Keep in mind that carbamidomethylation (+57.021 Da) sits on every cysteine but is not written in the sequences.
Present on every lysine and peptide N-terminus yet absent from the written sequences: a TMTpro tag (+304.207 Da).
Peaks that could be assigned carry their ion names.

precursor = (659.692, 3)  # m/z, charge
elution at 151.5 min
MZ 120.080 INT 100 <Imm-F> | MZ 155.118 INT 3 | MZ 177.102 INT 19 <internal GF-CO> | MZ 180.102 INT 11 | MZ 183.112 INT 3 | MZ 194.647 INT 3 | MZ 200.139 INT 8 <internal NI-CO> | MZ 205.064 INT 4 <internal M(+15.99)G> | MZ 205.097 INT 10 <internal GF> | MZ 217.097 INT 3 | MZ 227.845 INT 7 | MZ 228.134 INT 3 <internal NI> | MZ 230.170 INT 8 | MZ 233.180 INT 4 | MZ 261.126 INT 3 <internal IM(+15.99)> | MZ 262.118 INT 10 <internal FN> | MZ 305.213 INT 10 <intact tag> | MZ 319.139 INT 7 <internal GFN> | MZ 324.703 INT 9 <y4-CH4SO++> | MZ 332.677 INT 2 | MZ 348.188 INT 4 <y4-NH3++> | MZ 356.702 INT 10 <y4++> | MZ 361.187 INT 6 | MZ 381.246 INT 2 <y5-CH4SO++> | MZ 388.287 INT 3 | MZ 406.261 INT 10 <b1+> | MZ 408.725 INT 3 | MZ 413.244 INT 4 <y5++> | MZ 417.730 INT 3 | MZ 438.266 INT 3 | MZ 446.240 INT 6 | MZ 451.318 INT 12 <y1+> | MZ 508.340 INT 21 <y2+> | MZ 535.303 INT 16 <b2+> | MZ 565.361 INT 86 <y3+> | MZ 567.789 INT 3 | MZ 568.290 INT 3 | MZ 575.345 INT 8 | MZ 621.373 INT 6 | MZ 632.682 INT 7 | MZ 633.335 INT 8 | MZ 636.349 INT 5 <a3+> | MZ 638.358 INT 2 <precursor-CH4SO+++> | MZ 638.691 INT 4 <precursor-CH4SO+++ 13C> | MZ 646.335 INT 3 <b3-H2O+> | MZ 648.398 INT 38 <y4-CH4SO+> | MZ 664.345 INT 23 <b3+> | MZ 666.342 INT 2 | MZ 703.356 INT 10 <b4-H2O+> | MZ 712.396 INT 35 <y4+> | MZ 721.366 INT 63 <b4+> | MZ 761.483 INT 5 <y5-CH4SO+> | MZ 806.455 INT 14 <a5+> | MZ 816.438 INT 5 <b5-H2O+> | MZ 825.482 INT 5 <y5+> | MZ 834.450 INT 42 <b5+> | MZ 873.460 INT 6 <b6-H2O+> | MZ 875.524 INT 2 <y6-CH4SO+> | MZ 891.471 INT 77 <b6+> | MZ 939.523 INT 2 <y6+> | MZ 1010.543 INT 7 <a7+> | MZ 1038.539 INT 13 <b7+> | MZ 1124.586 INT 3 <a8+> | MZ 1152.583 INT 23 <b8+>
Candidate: TEEGLGFNIM(+15.99)GGK (confidence 99%)
PTMs: oxidation on M10 | Cleavages seen: 12 of 12 | Source protein: Protein lin-7 homolog C (LIN7C, Q9NUP9) | Location: 99-111 | Observed mass: 1976.054 Da

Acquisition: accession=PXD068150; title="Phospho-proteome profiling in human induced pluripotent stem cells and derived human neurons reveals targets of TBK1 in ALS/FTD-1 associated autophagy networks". Sample: Homo sapiens. Sample details: method: TMTpro 18-plex, Orbitrap HCD MS2. Peptides were produced with trypsin as the protease. Note that fragmentation was by HCD.